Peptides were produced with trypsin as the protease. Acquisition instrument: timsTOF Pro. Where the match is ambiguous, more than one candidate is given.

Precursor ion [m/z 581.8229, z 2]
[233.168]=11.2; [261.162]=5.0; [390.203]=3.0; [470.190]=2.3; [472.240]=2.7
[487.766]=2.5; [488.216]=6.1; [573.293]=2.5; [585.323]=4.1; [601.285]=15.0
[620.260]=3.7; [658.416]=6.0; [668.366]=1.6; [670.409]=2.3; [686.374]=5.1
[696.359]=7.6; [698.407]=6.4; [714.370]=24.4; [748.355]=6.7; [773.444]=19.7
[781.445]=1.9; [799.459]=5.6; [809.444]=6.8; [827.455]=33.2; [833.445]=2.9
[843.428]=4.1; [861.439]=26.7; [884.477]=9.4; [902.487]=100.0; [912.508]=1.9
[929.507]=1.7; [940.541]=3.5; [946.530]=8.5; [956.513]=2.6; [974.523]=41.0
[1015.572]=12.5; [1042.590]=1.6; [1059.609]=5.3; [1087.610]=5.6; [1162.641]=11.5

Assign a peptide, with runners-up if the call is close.
FIEDDKILLG (very high, 99%)

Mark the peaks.
233.168 → a2
261.162 → b2
390.203 → b3
472.240 → DDKI internal
487.766 → b8++
620.260 → b5
658.416 → y6
748.355 → b6
773.444 → y7
833.445 → a7
843.428 → b7-H2O
861.439 → b7
884.477 → y8-H2O
902.487 → y8
946.530 → a8
956.513 → b8-H2O
974.523 → b8
1015.572 → y9
1059.609 → a9
1087.610 → b9
1162.641 → prec

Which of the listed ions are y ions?
y6, y7, y8 and y9.

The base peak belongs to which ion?
The annotation at m/z 902.487 is y8, which stands for the last 8 residues (EDDKILLG), charge 1+.

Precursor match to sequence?
Against the calculated m/z of 581.8213, the error is +2.7 ppm.

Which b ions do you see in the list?
b2, b3, b5, b6, b7, b8 and b9.